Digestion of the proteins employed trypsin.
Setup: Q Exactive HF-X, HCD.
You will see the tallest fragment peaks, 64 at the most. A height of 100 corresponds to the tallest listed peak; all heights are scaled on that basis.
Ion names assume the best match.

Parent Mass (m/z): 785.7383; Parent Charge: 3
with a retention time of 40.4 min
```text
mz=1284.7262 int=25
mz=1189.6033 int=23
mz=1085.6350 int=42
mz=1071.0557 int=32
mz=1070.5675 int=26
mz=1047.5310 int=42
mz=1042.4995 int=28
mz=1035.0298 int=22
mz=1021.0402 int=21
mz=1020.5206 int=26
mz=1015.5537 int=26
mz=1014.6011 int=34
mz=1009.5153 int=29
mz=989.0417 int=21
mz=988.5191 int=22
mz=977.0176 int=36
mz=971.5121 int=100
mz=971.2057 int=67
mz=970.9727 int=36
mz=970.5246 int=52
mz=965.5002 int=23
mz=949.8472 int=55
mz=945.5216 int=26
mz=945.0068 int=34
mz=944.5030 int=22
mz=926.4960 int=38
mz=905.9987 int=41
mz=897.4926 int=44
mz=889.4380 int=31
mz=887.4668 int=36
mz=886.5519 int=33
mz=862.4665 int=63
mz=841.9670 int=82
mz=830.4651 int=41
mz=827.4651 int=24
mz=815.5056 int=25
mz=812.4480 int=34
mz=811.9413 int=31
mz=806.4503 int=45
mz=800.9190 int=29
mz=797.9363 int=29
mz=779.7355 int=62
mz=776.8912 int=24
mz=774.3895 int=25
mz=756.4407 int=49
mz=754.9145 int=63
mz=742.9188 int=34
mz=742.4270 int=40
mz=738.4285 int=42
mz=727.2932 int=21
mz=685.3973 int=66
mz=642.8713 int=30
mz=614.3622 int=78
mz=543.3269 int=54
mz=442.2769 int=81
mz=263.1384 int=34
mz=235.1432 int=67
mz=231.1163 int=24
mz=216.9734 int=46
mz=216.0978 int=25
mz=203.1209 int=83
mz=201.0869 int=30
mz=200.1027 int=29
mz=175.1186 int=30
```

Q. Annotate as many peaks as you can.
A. 841.9670 (y16²⁺), 779.7355 (precursor-H2O³⁺), 543.3269 (y10²⁺), 970.5246 (y18²⁺), 806.4503 (y15²⁺), 897.4926 (y17-NH3²⁺), 1085.6350 (y10), 905.9987 (y17²⁺), 742.4270 (y14²⁺), 1014.6011 (y9), 886.5519 (y8), 642.8713 (y12²⁺), 797.9363 (y15-NH3²⁺), 1070.5675 (y20²⁺), 216.0978 (b2), 1284.7262 (y12), 815.5056 (y7), 1035.0298 (y19²⁺), 727.2932 (b7-NH3)

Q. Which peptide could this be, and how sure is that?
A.
1. QSAEEQAQAQAQAQAAAEKLRK, almost certain, 99%